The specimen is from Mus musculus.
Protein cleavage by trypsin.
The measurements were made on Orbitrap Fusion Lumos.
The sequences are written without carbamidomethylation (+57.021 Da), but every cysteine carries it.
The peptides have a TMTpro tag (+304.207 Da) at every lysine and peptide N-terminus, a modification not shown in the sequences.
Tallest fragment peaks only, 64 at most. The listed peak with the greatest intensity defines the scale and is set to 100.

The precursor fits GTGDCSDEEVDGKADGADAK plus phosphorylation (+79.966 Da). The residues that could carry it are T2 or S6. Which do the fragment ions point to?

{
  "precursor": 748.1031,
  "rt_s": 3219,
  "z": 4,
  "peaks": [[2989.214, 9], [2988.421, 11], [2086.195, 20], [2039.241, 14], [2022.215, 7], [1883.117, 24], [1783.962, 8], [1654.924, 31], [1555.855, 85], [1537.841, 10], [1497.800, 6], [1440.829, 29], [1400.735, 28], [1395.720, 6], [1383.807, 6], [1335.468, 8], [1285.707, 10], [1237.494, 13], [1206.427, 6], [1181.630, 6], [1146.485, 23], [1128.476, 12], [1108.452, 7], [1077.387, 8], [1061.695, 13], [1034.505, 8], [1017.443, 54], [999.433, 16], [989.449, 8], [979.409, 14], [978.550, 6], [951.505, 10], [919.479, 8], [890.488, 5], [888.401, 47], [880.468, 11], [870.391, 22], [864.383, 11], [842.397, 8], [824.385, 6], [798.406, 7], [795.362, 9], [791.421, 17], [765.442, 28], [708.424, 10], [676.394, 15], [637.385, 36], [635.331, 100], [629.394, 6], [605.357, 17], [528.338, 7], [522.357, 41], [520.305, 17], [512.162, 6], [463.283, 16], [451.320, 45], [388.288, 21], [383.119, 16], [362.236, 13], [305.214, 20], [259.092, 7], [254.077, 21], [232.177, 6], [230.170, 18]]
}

The modification is placed on S6, which gives GTGDCS[+79.9663]DEEVDGKADGADAK. ion(s): b2 at 463.283, b3 at 520.305 and b4 at 635.331 | fits: S6 | does not fit: T2.

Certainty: 99%
Peak assignments: 635.331 (b4); 1555.855 (y10); 451.320 (y1); 522.357 (y2); 637.385 (y3); 1654.924 (y11); 1440.829 (y9); 765.442 (y5); 305.214 (whole tag); 605.357 (int(DGK)); 520.305 (b3); 463.283 (b2); 676.394 (int(DGKA)); 979.409 (b7-H3PO4); 1237.494 (b9-H3PO4); 362.236 (b1); 880.468 (y6); 864.383 (b6-H3PO4); 708.424 (y4); 951.505 (y7); 1537.841 (y10-H2O); 795.362 (b5); 1077.387 (b7); 1335.468 (b9); 1783.962 (y12); 259.092 (int(EE)); 1108.452 (b8-H3PO4); 1206.427 (b8); 1383.807 (y8)